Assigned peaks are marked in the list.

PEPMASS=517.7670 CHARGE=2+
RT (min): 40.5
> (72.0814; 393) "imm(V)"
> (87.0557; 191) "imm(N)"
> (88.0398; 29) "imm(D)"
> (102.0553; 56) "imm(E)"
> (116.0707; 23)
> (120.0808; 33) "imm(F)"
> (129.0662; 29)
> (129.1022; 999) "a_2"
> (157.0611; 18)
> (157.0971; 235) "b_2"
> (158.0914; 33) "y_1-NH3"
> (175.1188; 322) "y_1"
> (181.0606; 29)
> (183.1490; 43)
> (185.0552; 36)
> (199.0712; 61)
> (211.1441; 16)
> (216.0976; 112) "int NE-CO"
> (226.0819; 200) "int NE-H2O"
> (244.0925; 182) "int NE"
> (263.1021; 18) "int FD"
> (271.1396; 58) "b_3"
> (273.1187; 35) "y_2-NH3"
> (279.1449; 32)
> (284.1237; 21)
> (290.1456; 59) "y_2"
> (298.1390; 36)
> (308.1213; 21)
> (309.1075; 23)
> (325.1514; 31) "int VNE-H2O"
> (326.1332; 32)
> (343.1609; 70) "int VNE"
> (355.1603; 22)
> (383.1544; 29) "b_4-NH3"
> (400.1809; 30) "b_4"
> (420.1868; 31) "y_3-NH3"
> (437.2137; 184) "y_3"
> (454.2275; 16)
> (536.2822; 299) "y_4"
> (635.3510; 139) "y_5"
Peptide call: GVNEVVFDR
Estimated probability: 0.99
Modified residues: none | Formula: C45H71N13O15 | Intensity explained: 89% | Bonds covered: 7 of 8 | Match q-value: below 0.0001

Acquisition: Sample organism: Priestia megaterium NBRC 15308 = ATCC 14581. The sample: strain: NBRC 15308 (ATCC 14581). The protease used was trypsin. Instrument | Q Exactive.